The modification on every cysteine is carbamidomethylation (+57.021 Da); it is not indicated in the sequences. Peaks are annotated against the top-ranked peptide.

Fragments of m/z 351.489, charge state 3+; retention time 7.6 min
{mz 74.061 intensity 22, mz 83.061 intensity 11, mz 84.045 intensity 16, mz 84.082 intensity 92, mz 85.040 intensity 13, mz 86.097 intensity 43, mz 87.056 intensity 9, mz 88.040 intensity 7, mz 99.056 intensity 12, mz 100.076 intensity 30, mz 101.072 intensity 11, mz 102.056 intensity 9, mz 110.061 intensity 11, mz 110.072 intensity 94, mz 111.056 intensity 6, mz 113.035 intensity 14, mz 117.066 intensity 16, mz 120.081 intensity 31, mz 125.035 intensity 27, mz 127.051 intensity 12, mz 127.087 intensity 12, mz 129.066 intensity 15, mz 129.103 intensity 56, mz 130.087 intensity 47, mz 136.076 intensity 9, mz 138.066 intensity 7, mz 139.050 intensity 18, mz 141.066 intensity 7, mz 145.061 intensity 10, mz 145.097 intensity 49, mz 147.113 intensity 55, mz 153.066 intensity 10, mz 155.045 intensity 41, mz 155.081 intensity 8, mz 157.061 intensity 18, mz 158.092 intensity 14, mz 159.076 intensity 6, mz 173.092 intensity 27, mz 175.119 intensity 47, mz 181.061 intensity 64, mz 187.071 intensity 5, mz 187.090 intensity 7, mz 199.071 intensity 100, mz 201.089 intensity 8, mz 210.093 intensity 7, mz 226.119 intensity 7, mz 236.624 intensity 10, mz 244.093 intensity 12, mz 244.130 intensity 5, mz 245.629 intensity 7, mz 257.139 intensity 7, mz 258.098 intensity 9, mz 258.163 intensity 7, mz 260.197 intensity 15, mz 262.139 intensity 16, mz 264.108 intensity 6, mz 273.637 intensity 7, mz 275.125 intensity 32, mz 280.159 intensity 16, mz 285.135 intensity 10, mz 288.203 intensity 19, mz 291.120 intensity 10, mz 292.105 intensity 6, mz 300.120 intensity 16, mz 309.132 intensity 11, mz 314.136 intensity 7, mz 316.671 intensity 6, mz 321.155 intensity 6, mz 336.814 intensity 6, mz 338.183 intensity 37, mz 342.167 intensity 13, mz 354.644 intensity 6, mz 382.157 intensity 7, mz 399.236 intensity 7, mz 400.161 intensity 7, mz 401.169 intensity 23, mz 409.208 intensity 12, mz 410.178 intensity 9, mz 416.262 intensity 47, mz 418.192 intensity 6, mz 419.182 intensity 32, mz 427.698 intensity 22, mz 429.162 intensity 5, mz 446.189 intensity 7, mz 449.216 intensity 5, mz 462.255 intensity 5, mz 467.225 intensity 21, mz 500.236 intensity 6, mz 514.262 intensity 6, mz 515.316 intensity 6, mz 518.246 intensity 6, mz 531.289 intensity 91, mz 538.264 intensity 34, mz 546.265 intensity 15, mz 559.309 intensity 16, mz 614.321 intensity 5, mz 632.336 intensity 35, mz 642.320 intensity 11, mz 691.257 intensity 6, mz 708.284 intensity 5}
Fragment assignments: 147.11 y1 +K, 74.06 y1++, 262.14 y2 +D, 409.21 y3 +F, 546.27 y4 +H, 273.64 y4++, 342.17 y5++ +H, 427.70 y7++ +GN, 199.07 b2 +TN[Ammonia-loss], 129.10 y1-H2O, 130.09 y1-NH3, 244.13 y2-H2O, 419.18 y7-NH3++, 181.06 b2-H2O, 309.13 internal GNH, 400.16 internal HFD, 446.19 internal GNHH, 84.08 immonium K-NH3, 87.06 immonium N, 88.04 immonium D, 110.07 immonium H, 120.08 immonium F
Putative peptide: TN[Ammonia-loss]GNHHFDK
Estimated probability: 70%
Neutral mass: 1051.445 Da

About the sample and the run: Digest: trypsin. Fragmentation used: HCD.